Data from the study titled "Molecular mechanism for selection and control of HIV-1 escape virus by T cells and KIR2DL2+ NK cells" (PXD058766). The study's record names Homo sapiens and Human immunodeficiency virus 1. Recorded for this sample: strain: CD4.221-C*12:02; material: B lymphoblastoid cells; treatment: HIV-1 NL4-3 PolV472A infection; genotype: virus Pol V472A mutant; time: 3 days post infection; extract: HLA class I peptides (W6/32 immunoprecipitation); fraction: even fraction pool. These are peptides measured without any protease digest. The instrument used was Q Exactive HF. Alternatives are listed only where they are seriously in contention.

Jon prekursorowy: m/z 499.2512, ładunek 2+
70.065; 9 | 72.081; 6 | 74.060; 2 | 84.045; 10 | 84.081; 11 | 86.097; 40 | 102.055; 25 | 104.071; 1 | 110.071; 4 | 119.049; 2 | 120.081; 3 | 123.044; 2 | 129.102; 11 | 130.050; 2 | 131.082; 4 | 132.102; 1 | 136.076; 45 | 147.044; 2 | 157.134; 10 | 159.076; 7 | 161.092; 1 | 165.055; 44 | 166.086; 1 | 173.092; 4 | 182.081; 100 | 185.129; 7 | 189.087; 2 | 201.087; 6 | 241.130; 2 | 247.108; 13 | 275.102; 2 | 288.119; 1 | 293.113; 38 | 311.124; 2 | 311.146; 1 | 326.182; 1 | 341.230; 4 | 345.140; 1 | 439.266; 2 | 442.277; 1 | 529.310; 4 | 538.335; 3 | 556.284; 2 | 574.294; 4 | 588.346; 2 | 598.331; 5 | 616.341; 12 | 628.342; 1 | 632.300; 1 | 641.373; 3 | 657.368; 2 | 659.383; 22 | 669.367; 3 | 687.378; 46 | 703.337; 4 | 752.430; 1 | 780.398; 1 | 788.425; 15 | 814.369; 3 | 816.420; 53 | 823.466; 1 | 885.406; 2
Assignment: LARTSSAEY
Certainty: 99%
Not ruled out: none
Modifications: none; Molecular formula: C42H68N12O16; Calculated monoisotopic mass: 996.4876 Da; Explained intensity: 76%; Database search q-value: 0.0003; Protein match: Fatty acid synthase (FASN, P49327); Protein positions: 726-734; Species: Homo sapiens; Precursor neutral mass: 996.488 Da
Marked peaks:
70.065; 9 (unassigned) | 72.081; 6 (unassigned) | 74.060; 2 (Imm-T) | 84.045; 10 (Imm-E-H2O) | 84.081; 11 (unassigned) | 86.097; 40 (Imm-L/I) | 102.055; 25 (Imm-E) | 104.071; 1 (unassigned) | 110.071; 4 (unassigned) | 119.049; 2 (unassigned) | 120.081; 3 (unassigned) | 123.044; 2 (unassigned) | 129.102; 11 (unassigned) | 130.050; 2 (unassigned) | 131.082; 4 (int(SA-CO)) | 132.102; 1 (unassigned) | 136.076; 45 (Imm-Y) | 147.044; 2 (unassigned) | 157.134; 10 (a2) | 159.076; 7 (int(SA)) | 161.092; 1 (int(TS-CO)) | 165.055; 44 (unassigned) | 166.086; 1 (unassigned) | 173.092; 4 (int(AE-CO)) | 182.081; 100 (y1) | 185.129; 7 (b2) | 189.087; 2 (int(TS)) | 201.087; 6 (int(AE)) | 241.130; 2 (unassigned) | 247.108; 13 (unassigned) | 275.102; 2 (unassigned) | 288.119; 1 (int(SAE)) | 293.113; 38 (y2-H2O) | 311.124; 2 (y2) | 311.146; 1 (unassigned) | 326.182; 1 (unassigned) | 341.230; 4 (b3) | 345.140; 1 (unassigned) | 439.266; 2 (unassigned) | 442.277; 1 (b4) | 529.310; 4 (b5) | 538.335; 3 (unassigned) | 556.284; 2 (unassigned) | 574.294; 4 (unassigned) | 588.346; 2 (a6) | 598.331; 5 (b6-H2O) | 616.341; 12 (b6) | 628.342; 1 (unassigned) | 632.300; 1 (unassigned) | 641.373; 3 (unassigned) | 657.368; 2 (unassigned) | 659.383; 22 (a7) | 669.367; 3 (b7-H2O) | 687.378; 46 (b7) | 703.337; 4 (unassigned) | 752.430; 1 (unassigned) | 780.398; 1 (unassigned) | 788.425; 15 (a8) | 814.369; 3 (unassigned) | 816.420; 53 (b8) | 823.466; 1 (unassigned) | 885.406; 2 (unassigned)